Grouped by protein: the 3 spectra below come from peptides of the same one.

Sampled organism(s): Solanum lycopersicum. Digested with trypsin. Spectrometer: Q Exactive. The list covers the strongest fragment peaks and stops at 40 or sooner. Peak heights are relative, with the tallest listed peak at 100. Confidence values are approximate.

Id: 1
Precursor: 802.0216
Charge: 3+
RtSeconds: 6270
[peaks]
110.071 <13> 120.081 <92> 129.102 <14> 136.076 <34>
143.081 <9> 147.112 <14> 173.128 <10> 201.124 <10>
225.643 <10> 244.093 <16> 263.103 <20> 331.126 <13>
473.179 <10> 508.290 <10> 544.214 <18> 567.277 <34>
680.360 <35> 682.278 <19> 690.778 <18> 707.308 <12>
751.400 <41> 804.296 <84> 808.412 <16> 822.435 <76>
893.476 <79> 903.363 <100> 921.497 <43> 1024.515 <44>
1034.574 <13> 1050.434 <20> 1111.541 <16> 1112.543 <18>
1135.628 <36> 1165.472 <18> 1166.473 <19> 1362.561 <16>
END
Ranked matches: {"DGYHAMEVFDQSMAAALYDAAK": "99%"}
Peak assignments:
ion	m/z
imm(H)	110.071
imm(F)	120.081
y1-H2O	129.102
imm(Y)	136.076
internal AA	143.081
y1	147.112
y2-NH3	201.124
internal DQ	244.093
internal FD	263.103
internal DQS	331.126
b4	473.179
b5	544.214
y5	567.277
y6	680.360
b12++	690.778
y7	751.400
b7	804.296
y8	822.435
y9	893.476
b8	903.363
y10	1024.515
b9	1050.434
y11	1111.541
y11 iso1	1112.543
b10	1165.472
b10 iso1	1166.473

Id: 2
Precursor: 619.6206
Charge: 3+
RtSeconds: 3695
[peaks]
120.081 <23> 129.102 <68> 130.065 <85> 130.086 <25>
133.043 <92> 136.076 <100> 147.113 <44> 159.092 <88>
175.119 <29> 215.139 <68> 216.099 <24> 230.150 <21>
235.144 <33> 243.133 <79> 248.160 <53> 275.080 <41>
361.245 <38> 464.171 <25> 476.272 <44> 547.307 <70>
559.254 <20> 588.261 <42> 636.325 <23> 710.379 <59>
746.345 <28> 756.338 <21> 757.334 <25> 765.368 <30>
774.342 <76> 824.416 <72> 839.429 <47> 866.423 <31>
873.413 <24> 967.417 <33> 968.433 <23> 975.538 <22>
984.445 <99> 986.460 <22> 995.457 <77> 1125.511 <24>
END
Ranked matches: {"NTKDEWVC(+57.02)NYADLTK": "99%"}
Peak assignments:
ion	m/z
y1-H2O	129.102
y1-NH3	130.086
imm(C(cam))	133.043
imm(Y)	136.076
y1	147.113
imm(W)	159.092
internal LT	215.139
b2	216.099
y2-H2O	230.150
y2	248.160
internal C(+57.02)N	275.080
y3	361.245
y4	476.272
y5	547.307
internal KDEW	559.254
b5	588.261
y6	710.379
a6	746.345
b6-H2O	756.338
y12++	757.334
b6	774.342
y7	824.416
b7	873.413
y8-NH3	967.417
y8	984.445

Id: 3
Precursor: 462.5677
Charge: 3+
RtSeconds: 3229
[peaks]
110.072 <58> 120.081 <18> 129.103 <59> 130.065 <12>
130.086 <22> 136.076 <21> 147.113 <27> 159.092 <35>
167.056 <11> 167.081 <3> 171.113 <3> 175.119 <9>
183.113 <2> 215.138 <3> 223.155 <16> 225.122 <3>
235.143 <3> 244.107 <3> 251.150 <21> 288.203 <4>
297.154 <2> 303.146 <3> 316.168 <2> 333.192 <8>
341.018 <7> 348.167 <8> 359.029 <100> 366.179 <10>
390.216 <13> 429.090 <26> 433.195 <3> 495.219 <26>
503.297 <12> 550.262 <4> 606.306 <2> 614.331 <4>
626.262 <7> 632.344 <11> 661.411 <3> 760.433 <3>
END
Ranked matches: {"HLDEMKELGWK": "99%"}
Peak assignments:
ion	m/z
imm(H)	110.072
y1-H2O	129.103
y1-NH3	130.086
y1	147.113
imm(W)	159.092
internal LG	171.113
a2	223.155
internal GW	244.107
b2	251.150
y2-NH3	316.168
y2	333.192
b3-H2O	348.167
b3	366.179
y3	390.216
b7-H2O++	433.195
b4	495.219
y4	503.297
y5-H2O	614.331
b5	626.262
y5	632.344
y6	760.433

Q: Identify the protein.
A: Alpha/beta hydrolase fold-3 domain-containing protein (LOC101244774, A0A3Q7GU85).

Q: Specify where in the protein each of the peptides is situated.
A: NTKDEWVCNYADLTK (143-157), HLDEMKELGWK (251-261), DGYHAMEVFDQSMAAALYDAAK (296-317).

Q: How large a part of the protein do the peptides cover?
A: The protein has 326 residues and they cover 48 of them (15%).